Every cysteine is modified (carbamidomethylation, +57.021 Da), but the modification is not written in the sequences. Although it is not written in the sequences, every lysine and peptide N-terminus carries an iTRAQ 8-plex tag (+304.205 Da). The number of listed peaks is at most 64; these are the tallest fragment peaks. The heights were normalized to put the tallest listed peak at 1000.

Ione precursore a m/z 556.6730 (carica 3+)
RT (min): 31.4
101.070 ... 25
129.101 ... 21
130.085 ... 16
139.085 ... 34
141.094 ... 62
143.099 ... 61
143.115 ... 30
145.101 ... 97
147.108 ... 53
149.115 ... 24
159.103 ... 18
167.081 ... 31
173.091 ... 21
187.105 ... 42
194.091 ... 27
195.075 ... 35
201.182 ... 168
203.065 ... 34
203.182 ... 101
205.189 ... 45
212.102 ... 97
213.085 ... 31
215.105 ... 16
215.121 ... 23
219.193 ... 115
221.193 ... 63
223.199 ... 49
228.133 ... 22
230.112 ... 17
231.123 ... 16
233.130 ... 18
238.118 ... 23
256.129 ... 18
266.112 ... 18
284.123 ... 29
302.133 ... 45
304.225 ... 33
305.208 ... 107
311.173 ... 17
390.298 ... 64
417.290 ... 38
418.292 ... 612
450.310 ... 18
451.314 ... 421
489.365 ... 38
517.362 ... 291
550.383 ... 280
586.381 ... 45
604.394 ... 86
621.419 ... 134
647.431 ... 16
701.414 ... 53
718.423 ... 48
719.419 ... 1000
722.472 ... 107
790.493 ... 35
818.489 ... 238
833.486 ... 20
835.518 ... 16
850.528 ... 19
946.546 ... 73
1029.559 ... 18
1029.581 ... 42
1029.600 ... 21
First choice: LVSDVQTAVK
Confidence: very strong
Precursor error: -6.4 ppm
Explained intensity: 73%
Bond coverage: 9 of 9
Protein's organism: Mus musculus
Precursor neutral mass: 1666.997 Da
Annotated peaks: 451.314 y(1), 550.383 y(2), 621.419 y(3), 722.472 y(4), 850.528 y(5), 418.292 b(1), 517.362 b(2), 604.394 b(3), 719.419 b(4), 818.489 b(5), 946.546 b(6), 586.381 b(3)-H2O, 701.414 b(4)-H2O, 1029.581 b(7)-H2O, 390.298 a(1), 489.365 a(2), 790.493 a(5), 173.091 int TA, 187.105 int VS, 203.065 int SD, 212.102 int QT-H2O, 228.133 int VQ, 230.112 int QT, 284.123 int VSD-H2O, 302.133 int VSD, 101.070 imm(Q), 305.208 cleaved tag

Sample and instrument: Taxon: Mus musculus. Recorded for this sample: material: cultured fibroblast cells; time: 24 h treatment; medium: DMEM with 10% fetal bovine serum; mixed in run: normal NIH-3T3 and Ras-transformed NIH-3T3 cells treated with vehicle (DMSO), geldanamycin, PU-H71 or pochoxime A. Peptides were generated by digestion with trypsin. The data come from TripleTOF 5600.